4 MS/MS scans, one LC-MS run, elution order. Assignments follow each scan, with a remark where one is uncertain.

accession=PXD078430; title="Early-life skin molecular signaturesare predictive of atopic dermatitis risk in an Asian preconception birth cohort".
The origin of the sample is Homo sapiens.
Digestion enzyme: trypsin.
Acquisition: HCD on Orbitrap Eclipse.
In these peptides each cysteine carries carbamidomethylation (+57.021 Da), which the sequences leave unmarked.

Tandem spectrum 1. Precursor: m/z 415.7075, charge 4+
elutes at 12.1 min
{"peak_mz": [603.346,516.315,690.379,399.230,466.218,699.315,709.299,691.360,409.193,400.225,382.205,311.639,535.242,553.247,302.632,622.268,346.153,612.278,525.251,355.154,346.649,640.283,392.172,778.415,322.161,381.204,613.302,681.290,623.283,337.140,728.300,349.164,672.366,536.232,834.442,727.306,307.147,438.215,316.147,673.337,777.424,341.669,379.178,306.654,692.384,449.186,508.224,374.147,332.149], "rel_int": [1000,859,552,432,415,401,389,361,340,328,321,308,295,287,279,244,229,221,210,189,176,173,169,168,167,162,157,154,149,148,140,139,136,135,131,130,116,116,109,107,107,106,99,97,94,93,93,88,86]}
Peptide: EDVVSVVK[Label:13C(6)15N(2)]SSSWIGC
Match probability: 50%
Peak assignments:
316.147: a(3)
349.164: y(3)
535.242: y(4)
622.268: y(5)
709.299: y(6)

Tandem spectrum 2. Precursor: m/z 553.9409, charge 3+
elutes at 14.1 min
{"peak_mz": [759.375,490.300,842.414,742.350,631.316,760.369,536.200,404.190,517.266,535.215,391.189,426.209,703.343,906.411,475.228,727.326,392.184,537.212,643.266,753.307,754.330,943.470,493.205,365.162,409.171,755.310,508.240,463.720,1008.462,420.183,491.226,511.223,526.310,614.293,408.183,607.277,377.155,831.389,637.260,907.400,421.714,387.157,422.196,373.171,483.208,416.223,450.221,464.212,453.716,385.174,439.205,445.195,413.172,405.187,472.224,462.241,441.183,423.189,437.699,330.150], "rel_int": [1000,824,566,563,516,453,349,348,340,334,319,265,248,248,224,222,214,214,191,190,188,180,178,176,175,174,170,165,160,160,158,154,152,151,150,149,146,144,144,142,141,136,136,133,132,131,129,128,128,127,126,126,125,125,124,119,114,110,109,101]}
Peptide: no confident match

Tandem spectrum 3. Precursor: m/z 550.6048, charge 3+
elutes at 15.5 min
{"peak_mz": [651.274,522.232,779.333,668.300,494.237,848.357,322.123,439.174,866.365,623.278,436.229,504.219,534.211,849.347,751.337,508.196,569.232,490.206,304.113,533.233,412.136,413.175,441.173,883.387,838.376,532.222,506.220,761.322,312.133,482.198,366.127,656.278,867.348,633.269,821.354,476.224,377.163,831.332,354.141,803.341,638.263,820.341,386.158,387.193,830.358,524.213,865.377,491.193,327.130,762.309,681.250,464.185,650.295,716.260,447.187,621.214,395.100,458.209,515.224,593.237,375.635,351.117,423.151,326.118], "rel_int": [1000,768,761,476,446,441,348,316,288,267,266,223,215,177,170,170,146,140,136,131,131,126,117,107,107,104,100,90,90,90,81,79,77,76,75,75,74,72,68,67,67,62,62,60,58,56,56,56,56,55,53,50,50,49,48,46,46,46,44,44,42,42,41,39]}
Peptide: MGLYGQACPSVTSLR[Label:13C(6)15N(4)]
Match probability: 50%
Other possibilities: LRVSMSPGDQVM[Oxidation]EGK [5%]
More than one peptide fits the precursor and some of the fragments.
Peak assignments, taking the likeliest candidate:
494.237: a(5)
504.219: b(5)-H2O
522.232: b(5)
633.269: b(6)-NH3
650.295: b(6)

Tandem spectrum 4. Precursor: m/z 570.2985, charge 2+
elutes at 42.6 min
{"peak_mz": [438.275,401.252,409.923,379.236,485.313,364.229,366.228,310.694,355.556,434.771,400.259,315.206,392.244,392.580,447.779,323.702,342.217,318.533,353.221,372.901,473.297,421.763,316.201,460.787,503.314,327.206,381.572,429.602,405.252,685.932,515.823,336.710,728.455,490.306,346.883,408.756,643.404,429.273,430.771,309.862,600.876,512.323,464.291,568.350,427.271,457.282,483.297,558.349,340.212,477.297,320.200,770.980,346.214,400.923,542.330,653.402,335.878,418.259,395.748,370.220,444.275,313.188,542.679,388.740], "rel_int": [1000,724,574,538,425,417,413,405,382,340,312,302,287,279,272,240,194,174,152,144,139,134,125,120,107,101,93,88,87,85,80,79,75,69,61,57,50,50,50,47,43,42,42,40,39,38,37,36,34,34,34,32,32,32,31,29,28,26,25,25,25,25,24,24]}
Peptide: LTVSEDGPGVR[Label:13C(6)15N(4)]
Match probability: 30%
Peak assignments:
401.252: b(4)
438.275: y(4)